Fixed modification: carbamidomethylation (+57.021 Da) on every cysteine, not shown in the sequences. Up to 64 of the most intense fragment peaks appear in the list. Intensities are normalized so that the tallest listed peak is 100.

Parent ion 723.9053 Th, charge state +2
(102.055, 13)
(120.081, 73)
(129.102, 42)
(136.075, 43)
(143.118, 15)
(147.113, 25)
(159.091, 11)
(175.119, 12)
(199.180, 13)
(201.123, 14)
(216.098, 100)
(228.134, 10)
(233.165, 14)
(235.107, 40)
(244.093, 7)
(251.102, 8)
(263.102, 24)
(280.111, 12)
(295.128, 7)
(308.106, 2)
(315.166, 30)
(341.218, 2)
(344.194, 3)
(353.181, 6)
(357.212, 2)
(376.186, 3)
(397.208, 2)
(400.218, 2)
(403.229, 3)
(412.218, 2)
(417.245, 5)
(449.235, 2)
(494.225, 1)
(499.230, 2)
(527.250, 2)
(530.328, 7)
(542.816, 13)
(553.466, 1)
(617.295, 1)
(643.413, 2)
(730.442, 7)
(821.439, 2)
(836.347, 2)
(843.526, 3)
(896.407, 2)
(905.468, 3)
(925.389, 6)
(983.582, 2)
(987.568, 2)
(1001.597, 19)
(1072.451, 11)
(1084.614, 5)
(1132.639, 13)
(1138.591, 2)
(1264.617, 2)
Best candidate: TNVMGTLSLLQAAK - 99%
Modifications: none; Calculated mass: 1445.7912 Da; Share of listed intensity explained: 41%; Bond coverage: 9 of 13; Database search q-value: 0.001; Observed mass: 1445.796 Da; Residues the ladder does not order: T1-N2, G5-T6, Q11-A13
Fragment ions:
  129.102 y1-H2O
  147.113 y1
  201.123 y2-NH3
  216.098 b2
  315.166 b3
  357.212 y7-NH3^2
  400.218 y4-NH3
  417.245 y4
  530.328 y5
  643.413 y6
  730.442 y7
  843.526 y8
  983.582 y10-H2O
  1001.597 y10
  1132.639 y11

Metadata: The digesting enzyme was trypsin. Measured on Q Exactive HF.